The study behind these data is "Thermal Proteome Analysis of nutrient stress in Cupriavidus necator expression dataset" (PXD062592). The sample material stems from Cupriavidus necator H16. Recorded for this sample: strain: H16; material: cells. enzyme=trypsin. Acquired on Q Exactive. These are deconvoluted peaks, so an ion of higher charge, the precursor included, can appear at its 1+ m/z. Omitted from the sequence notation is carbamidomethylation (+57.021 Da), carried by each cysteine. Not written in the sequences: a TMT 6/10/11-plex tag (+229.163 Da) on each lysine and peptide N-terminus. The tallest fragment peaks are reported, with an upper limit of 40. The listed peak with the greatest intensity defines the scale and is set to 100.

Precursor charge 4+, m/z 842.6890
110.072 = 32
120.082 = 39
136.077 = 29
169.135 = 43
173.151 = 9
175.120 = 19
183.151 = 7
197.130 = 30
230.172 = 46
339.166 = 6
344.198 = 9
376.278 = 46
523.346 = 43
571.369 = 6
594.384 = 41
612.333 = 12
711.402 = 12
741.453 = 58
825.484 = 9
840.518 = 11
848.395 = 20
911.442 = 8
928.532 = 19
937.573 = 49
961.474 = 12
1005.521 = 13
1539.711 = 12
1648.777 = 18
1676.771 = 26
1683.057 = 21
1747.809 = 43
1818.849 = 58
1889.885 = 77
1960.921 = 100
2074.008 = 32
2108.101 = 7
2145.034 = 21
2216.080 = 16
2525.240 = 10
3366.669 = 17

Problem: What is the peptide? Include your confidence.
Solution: WASCNIFSTQDHAAAAIAAGGTPVFAFK 99%

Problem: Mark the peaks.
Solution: imm(H) at 110.072, imm(F) at 120.082, internal PV-CO at 169.135, internal PV at 197.130, whole tag at 230.172, internal PVF at 344.198, y1+ at 376.278, y2+ at 523.346, y3+ at 594.384, y4+ at 741.453, y5+ at 840.518, b5+ at 848.395, y6+ at 937.573, b6+ at 961.474, b11+ at 1539.711, a12+ at 1648.777, b12+ at 1676.771, b13+ at 1747.809, b14+ at 1818.849, b15+ at 1889.885, b16+ at 1960.921, b17+ at 2074.008, b18+ at 2145.034, b19+ at 2216.080

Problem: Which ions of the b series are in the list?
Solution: b5, b6, b11, b12, b13, b14, b15, b16, b17, b18 and b19.

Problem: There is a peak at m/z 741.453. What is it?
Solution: The ion observed at m/z 741.453 is y4+. It represents the last 4 residues (FAFK), charge 1+.